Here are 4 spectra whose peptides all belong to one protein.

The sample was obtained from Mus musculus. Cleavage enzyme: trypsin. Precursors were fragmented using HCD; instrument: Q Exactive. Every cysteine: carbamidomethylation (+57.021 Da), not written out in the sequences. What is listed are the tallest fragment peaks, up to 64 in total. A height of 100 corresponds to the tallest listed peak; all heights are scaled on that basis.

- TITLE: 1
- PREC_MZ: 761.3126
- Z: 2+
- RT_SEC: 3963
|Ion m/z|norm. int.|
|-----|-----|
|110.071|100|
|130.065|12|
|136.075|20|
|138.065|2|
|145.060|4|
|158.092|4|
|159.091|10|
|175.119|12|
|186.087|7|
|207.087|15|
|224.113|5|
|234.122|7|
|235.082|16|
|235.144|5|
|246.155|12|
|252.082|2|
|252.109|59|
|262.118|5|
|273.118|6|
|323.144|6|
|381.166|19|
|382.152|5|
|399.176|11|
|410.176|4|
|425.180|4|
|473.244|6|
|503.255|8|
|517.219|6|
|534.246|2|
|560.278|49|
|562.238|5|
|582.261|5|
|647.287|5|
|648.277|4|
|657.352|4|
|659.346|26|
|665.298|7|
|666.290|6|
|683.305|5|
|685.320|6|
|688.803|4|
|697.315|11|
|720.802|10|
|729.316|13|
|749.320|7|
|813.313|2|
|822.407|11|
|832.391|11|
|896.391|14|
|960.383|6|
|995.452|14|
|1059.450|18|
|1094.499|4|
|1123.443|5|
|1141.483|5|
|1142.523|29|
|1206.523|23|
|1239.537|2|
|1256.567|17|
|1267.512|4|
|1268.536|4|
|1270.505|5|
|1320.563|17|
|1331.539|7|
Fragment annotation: y1 (175.12), y5 (666.29), y6 (813.31), y7 (960.38), y8 (1123.44), y9 (1270.51), b2 (252.11), b3 (399.18), b4 (562.24), y1-NH3 (158.09), y4-CH4SO (473.24), y5-H2O (648.28), y6-CH4SO (749.32), y7-CH4SO (896.39), y8-CH4SO (1059.45), y9-CH4SO (1206.52), y10-CH4SO (1320.56), b2-NH3 (235.08), b3-H2O (381.17), b3-NH3 (382.15), a2 (224.11), a4 (534.25), precursor-CH4SO²⁺ (729.32), int. NFY (425.18), imm H (110.07), imm Y (136.08)
Assignment: HNFYFM[+15.9949]EM[+15.9949]NTR
Match confidence: 99%
Other possibilities: nothing close

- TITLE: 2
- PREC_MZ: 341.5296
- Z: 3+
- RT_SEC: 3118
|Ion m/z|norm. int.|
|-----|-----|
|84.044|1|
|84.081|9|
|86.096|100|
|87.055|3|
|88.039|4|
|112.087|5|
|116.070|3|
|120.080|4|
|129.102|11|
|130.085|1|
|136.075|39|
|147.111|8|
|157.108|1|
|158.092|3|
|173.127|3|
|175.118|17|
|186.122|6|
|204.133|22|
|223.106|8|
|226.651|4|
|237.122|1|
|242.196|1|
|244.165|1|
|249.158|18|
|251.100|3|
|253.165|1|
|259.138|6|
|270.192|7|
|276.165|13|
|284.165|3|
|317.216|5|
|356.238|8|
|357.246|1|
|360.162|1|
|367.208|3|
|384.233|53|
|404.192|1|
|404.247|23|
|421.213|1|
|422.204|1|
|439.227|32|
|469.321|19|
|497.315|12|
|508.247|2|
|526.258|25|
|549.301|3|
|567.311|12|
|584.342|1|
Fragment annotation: y1 (175.12), y2 (276.17), y3 (439.23), y4 (526.26), b2 (270.19), b3 (384.23), b4 (497.32), b5 (584.34), y1-H2O (157.11), y1-NH3 (158.09), y2-NH3 (259.14), y3-H2O (421.21), y3-NH3 (422.20), y4-H2O (508.25), b2-NH3 (253.17), b3-NH3 (367.21), b5-NH3²⁺ (284.17), a2 (242.20), a3 (356.24), a4 (469.32), int. SY-CO (223.11), int. SY (251.10), imm L/I (86.10), imm N (87.06), imm R-NH3 (112.09), imm Y (136.08)
Assignment: RLNISYTR
Match confidence: 99%
Other possibilities: nothing close

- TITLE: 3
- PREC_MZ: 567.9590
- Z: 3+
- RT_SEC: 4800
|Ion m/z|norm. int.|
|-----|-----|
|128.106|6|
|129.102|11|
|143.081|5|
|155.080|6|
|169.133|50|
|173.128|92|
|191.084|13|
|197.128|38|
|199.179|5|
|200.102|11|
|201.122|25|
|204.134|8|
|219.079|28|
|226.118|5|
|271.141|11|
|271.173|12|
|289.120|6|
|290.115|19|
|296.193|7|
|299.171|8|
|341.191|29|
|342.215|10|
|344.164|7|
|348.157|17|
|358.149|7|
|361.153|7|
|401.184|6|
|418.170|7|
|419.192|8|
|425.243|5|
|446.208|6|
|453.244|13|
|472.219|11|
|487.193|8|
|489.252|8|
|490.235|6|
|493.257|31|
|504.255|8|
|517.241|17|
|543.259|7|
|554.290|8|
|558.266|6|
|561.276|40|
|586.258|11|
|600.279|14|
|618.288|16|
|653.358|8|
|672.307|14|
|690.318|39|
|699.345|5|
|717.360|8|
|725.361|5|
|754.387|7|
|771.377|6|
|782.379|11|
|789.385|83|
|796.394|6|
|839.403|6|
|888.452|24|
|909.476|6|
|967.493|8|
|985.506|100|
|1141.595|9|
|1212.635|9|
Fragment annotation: y2 (204.13), y3 (341.19), y4 (504.26), y6 (690.32), y7 (789.39), y8 (888.45), y9 (985.51), y9²⁺ (493.26), y12 (1212.64), b2 (201.12), b3 (348.16), b4 (419.19), b5 (490.24), b7 (618.29), b8 (717.36), b12 (1141.60), y1-H2O (129.10), y6-H2O (672.31), y7-H2O (771.38), y9-H2O (967.49), b4-H2O (401.18), b5-H2O (472.22), b6-H2O (543.26), b7-CH4SO (554.29), b7-H2O (600.28), b8-CH4SO (653.36), b8-H2O (699.35), b9-H2O (796.39), a2 (173.13), int. AA (143.08), int. VP-CO (169.13), int. M[+15.9949]A-CO (191.08), int. VP (197.13), int. AAG (200.10), int. M[+15.9949]A (219.08), int. AAAG (271.14), int. M[+15.9949]AA (290.12), int. VPV (296.19), int. AAGV (299.17), int. GYH (358.15), int. M[+15.9949]AAA (361.15), int. EGYH (487.19)
Assignment: SIM[+15.9949]AAAGVPVVEGYHGK
Match confidence: 99%
Other possibilities: nothing close

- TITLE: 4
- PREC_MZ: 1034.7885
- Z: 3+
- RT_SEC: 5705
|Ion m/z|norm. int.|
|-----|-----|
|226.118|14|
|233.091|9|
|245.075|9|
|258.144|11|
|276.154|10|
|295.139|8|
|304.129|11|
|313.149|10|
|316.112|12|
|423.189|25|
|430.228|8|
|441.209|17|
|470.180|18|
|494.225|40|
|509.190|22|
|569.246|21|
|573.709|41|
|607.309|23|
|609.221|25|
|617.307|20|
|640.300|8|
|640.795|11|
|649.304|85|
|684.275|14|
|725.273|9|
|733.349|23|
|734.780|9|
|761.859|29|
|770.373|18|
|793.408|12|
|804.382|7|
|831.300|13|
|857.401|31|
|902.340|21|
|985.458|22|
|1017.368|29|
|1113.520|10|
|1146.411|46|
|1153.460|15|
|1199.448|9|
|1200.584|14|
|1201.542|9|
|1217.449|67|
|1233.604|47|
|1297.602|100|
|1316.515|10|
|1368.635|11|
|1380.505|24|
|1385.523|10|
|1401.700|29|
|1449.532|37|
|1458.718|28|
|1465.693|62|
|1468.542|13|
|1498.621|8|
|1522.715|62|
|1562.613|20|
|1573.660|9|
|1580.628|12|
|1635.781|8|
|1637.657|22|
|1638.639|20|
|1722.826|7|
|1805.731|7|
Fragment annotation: y2 (276.15), y3 (423.19), y4 (494.23), y5 (607.31), y6 (770.37), y7 (857.40), y8 (985.46), y9 (1113.52), y11 (1297.60), y11²⁺ (649.30), y12 (1368.64), y13 (1465.69), y13²⁺ (733.35), y14 (1522.72), y14²⁺ (761.86), y15 (1635.78), y16 (1722.83), b4 (470.18), b5 (569.25), b6 (684.28), b7 (831.30), b8 (902.34), b9 (1017.37), b9²⁺ (509.19), b10 (1146.41), b10²⁺ (573.71), b11 (1217.45), b11²⁺ (609.22), b12 (1380.51), b14 (1580.63), b15 (1637.66), b17 (1805.73), y2-H2O (258.14), y4-CH4SO (430.23), y7-CH4SO (793.41), y11-CH4SO (1233.60), y11-CH4SO²⁺ (617.31), y11-H2O²⁺ (640.30), y11-NH3²⁺ (640.80), y13-CH4SO (1401.70), y14-CH4SO (1458.72), b11-H2O (1199.45), b12-CH4SO (1316.52), b13-H2O (1449.53), b13-H2O²⁺ (725.27), b14-H2O (1562.61), int. GPA (226.12), int. DE (245.08), int. PSQ-H2O (295.14), int. PSQ (313.15), int. ADE (316.11), int. PSQQ (441.21)
Assignment: NSMHVDM[+15.9949]ADEAYSIGPAPSQQSYLAM[+15.9949]EK
Match confidence: 99%
Other possibilities: nothing close

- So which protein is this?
  Methylcrotonoyl-CoA carboxylase subunit alpha, mitochondrial (Mccc1, Q99MR8).

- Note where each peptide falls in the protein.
  NSMHVDMADEAYSIGPAPSQQSYLAMEK (81-108), SIMAAAGVPVVEGYHGK (164-180), HNFYFMEMNTR (325-335), RLNISYTR (540-547).

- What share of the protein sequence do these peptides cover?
  Sequence coverage: 64/717 residues, 9%.